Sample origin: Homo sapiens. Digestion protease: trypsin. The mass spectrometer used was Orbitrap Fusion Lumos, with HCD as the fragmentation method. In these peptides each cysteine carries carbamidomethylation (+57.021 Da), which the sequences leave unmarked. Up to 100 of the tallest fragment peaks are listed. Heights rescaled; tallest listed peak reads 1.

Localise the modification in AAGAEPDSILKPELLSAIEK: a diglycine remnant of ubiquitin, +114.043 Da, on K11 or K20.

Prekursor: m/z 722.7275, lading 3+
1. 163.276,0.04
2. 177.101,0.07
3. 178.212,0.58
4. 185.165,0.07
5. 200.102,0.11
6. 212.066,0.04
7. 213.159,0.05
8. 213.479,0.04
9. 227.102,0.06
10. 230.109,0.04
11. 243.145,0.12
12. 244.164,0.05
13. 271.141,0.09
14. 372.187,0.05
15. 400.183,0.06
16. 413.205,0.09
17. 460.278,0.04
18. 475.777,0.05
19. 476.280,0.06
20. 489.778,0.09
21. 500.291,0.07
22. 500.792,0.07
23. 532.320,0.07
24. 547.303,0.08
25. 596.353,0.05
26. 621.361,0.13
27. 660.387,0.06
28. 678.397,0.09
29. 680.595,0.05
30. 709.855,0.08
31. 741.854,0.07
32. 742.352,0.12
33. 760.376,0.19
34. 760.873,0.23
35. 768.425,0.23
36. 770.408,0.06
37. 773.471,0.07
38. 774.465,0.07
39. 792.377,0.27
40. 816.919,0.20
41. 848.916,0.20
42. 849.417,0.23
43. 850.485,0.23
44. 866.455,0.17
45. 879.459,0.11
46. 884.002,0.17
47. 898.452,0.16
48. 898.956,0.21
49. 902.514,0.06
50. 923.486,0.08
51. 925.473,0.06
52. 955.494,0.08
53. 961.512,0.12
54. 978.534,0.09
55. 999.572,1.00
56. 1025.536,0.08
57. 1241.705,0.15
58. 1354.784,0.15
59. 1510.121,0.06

Position of the modification: K11. Written out: AAGAEPDSILK[+114.0429]PELLSAIEK. Judged by y9^2 at 500.291, y5 at 547.303 and y9 at 999.572, the fit is to K11 and not to K20.

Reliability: confident
Ions assigned: 460.28: y4, 547.30: y5, 660.39: y6, 773.47: y7, 902.51: y8, 999.57: y9, 500.29: y9^2, 1241.71: y10, 621.36: y10^2, 1354.78: y11, 884.00: y15^2, 200.10: b3, 271.14: b4, 400.18: b5, 925.47: b10, 243.15: a4, 372.19: a5, 413.21: internal PDSI, 768.43: internal PDSILK[+114.0429], 500.79: y9^2 isotope